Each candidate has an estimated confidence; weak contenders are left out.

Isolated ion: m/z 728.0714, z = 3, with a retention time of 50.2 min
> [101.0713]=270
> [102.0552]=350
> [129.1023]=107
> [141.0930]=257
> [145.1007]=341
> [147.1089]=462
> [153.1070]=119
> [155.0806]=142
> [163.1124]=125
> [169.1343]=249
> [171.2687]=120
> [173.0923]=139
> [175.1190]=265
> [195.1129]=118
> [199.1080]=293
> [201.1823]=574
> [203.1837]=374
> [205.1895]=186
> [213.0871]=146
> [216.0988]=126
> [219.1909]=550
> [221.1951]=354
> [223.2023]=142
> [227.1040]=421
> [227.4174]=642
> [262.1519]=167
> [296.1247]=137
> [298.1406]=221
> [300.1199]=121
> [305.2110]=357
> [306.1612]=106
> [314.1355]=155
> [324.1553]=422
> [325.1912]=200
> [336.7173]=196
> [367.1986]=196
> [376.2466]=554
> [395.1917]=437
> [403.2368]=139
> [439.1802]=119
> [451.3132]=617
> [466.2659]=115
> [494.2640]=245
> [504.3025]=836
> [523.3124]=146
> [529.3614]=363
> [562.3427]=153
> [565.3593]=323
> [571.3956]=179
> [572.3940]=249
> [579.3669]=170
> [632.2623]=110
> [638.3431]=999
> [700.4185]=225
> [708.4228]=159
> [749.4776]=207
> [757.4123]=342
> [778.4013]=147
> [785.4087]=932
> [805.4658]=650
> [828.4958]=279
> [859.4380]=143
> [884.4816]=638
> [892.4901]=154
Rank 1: [iTRAQ8plex]-AFDFVPPEAVPEQK[iTRAQ8plex] (99%)
Chemical formula: C88[13C]14H156N22[15N]2O28
Explained intensity: 39%
Cleavages seen: 9 of 13
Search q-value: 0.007
Measured neutral mass: 2181.192 Da
Residues the ladder does not order: P6-V10
What each peak is:
> [101.0713]=270 (Imm-Q)
> [102.0552]=350 (Imm-E)
> [129.1023]=107 (?)
> [141.0930]=257 (?)
> [145.1007]=341 (?)
> [147.1089]=462 (?)
> [153.1070]=119 (?)
> [155.0806]=142 (?)
> [163.1124]=125 (?)
> [169.1343]=249 (?)
> [171.2687]=120 (?)
> [173.0923]=139 (?)
> [175.1190]=265 (?)
> [195.1129]=118 (?)
> [199.1080]=293 (?)
> [201.1823]=574 (?)
> [203.1837]=374 (?)
> [205.1895]=186 (?)
> [213.0871]=146 (?)
> [216.0988]=126 (?)
> [219.1909]=550 (?)
> [221.1951]=354 (?)
> [223.2023]=142 (?)
> [227.1040]=421 (?)
> [227.4174]=642 (?)
> [262.1519]=167 (?)
> [296.1247]=137 (?)
> [298.1406]=221 (?)
> [300.1199]=121 (?)
> [305.2110]=357 (cleaved tag)
> [306.1612]=106 (?)
> [314.1355]=155 (?)
> [324.1553]=422 (PPE internal)
> [325.1912]=200 (?)
> [336.7173]=196 (?)
> [367.1986]=196 (?)
> [376.2466]=554 (b1)
> [395.1917]=437 (PPEA internal)
> [403.2368]=139 (y4²⁺)
> [439.1802]=119 (?)
> [451.3132]=617 (y1)
> [466.2659]=115 (?)
> [494.2640]=245 (?)
> [504.3025]=836 (?)
> [523.3124]=146 (b2)
> [529.3614]=363 (?)
> [562.3427]=153 (y2-NH3)
> [565.3593]=323 (?)
> [571.3956]=179 (?)
> [572.3940]=249 (?)
> [579.3669]=170 (y2)
> [632.2623]=110 (?)
> [638.3431]=999 (b3)
> [700.4185]=225 (?)
> [708.4228]=159 (y3)
> [749.4776]=207 (?)
> [757.4123]=342 (a4)
> [778.4013]=147 (?)
> [785.4087]=932 (b4)
> [805.4658]=650 (y4)
> [828.4958]=279 (?)
> [859.4380]=143 (?)
> [884.4816]=638 (b5)
> [892.4901]=154 (?)

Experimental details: The sample under study is from Capra hircus. Recorded for this sample: strain: Anhui white goat; material: ovary; itraq mix: prepubertal and pubertal ovaries. The digest was prepared with trypsin. Note that the instrument was Q Exactive HF.